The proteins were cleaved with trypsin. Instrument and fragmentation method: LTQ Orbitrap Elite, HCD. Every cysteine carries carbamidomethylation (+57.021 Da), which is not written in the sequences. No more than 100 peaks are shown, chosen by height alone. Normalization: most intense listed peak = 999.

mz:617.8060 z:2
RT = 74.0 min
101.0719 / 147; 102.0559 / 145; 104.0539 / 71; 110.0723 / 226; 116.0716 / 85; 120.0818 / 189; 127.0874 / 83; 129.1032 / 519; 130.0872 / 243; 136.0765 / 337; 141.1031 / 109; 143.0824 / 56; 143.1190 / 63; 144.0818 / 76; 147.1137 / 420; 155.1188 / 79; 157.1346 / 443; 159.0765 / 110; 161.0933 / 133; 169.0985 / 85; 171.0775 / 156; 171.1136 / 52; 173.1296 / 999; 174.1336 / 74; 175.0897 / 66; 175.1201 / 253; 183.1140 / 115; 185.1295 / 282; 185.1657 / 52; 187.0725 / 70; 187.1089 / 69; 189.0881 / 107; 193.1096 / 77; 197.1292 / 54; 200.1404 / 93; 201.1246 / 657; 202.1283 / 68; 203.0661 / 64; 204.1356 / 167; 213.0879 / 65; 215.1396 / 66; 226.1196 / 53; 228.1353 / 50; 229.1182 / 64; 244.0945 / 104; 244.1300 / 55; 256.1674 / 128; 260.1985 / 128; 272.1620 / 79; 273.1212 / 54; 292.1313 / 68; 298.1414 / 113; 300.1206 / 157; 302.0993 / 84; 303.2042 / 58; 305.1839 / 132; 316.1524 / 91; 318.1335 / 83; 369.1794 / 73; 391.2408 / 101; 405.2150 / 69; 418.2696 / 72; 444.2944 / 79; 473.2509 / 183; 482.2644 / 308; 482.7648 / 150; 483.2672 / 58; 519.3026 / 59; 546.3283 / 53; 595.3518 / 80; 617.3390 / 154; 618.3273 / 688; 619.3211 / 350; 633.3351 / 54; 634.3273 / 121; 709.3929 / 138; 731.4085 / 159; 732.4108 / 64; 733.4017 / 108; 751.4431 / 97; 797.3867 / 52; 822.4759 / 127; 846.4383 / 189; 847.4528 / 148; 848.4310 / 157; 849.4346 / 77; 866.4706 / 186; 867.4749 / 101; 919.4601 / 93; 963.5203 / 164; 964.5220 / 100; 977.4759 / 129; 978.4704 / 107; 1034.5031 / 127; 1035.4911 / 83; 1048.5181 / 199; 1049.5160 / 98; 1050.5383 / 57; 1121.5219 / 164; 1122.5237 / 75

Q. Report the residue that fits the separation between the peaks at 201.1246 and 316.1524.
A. The step is 115.0278; aspartate (D) has residue mass 115.0269 and matches it.

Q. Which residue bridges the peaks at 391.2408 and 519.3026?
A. That is a gap of 128.0618, so it matches glutamine (Q) (residue mass 128.0586).

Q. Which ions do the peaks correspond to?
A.
| m/z | ion |
|---|---|
| 147.11 | y1 |
| 260.20 | y2 |
| 391.24 | y3 |
| 519.30 | y4 |
| 634.33 | y5 |
| 733.40 | y6 |
| 848.43 | y7 |
| 919.46 | y8 |
| 1121.52 | y10 |
| 201.12 | b2 |
| 316.15 | b3 |
| 129.10 | y1-H2O |
| 130.09 | y1-NH3 |
| 183.11 | b2-H2O |
| 298.14 | b3-H2O |
| 369.18 | b4-H2O |
| 173.13 | a2 |
| 302.10 | int DAD |
| 101.07 | Imm-Q |
| 104.05 | Imm-M |
| 174.13 | a2 M+1 |
| 202.13 | b2 M+1 |
| 849.43 | y7 M+1 |
| 1122.52 | y10 M+1 |

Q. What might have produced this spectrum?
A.
  LSDADVDQMIK (almost certain)

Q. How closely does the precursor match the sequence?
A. The calculated m/z comes out at 617.8028, for an error of +5.1 ppm.

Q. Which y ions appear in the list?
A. y1, y2, y3, y4, y5, y6, y7, y8 and y10.